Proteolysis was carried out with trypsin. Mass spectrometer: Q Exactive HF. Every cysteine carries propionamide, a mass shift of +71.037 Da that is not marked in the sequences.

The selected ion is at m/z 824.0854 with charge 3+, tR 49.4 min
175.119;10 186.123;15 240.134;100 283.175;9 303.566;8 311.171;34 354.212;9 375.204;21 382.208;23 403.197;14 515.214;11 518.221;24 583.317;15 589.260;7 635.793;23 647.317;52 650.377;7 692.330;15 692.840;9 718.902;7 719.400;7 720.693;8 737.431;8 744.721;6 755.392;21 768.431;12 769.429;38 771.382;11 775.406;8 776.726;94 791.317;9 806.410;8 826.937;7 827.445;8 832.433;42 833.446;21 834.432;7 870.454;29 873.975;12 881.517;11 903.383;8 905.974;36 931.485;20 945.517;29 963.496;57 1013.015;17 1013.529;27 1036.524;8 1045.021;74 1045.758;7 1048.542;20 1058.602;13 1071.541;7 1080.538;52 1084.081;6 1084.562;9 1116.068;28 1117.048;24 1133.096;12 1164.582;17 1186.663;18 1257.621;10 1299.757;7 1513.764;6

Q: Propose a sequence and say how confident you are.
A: AAPAAYDASDTHLQILGKPVM[Oxidation]ER
Probability correct: 0.99

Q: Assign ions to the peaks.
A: 175.119 (y1) | 186.123 (int GK) | 240.134 (b3) | 283.175 (a4) | 311.171 (b4) | 354.212 (a5) | 382.208 (b5) | 403.197 (int PAAY) | 518.221 (int PAAYD) | 583.317 (y5-64) | 589.260 (int PAAYDA) | 647.317 (y5) | 650.377 (y11^2+) | 718.902 (y12^2+) | 719.400 (y12^2+ M+1) | 737.431 (y13-64^2+) | 768.431 (y7-64) | 769.429 (y13^2+) | 775.406 (y6) | 776.726 (y21^3+) | 826.937 (y14^2+) | 827.445 (y14^2+ M+1) | 832.433 (y7) | 870.454 (y15^2+) | 873.975 (y16-64^2+) | 881.517 (y8-64) | 905.974 (y16^2+) | 931.485 (y17-64^2+) | 945.517 (y8) | 963.496 (y17^2+) | 1045.021 (y18^2+) | 1048.542 (y19-64^2+) | 1058.602 (y9) | 1071.541 (y19-18^2+) | 1080.538 (y19^2+) | 1116.068 (y20^2+) | 1164.582 (y21^2+) | 1186.663 (y10) | 1299.757 (y11)